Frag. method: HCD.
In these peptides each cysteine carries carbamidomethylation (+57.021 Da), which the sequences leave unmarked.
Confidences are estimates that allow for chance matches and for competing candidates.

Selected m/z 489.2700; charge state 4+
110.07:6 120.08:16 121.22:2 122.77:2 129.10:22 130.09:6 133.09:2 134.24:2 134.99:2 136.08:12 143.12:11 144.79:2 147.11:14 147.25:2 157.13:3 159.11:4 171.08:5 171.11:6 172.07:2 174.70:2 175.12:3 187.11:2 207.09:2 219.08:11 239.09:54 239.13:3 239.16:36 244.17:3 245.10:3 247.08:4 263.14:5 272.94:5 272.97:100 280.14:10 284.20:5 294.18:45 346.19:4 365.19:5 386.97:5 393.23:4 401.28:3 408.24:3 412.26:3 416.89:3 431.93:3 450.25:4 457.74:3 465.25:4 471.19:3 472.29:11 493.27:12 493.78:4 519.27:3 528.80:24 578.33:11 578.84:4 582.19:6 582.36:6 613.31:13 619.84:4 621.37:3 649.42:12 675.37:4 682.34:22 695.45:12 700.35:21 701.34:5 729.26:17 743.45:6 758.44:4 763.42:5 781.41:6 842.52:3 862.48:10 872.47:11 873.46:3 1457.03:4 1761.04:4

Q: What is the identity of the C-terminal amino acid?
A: That is lysine (K).

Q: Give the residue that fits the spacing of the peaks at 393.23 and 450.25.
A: gap=57.02; residue=glycine (G); residue mass=57.02

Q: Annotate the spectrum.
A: 147.11 [y1], 294.18 [y2], 621.37 [y5], 758.44 [y6], 872.47 [y7], 528.80 [y9²⁺], 578.33 [y10²⁺], 280.14 [b3], 393.23 [b4], 450.25 [b5], 613.31 [b6], 700.35 [b7], 129.10 [y1-H2O], 130.09 [y1-NH3], 682.34 [b7-H2O], 781.41 [b8-H2O], 284.20 [int VAI], 365.19 [int INH], 465.25 [int HIVD], 110.07 [Imm-H], 120.08 [Imm-F], 136.08 [Imm-Y]

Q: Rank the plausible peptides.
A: AAHLGYSVVAINHIVDFK
ID confidence: 90%

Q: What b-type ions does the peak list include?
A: b3, b4, b5, b6 and b7.

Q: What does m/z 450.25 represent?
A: The ion b5 gives the peak at m/z 450.25; it corresponds to the first 5 residues (AAHLG), charge 1+.

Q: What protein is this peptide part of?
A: Ribonuclease P protein subunit p30 (RPP30, P78346), residues 25 to 42.

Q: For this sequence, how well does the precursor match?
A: We calculate m/z 489.2691, so the error is +1.9 ppm.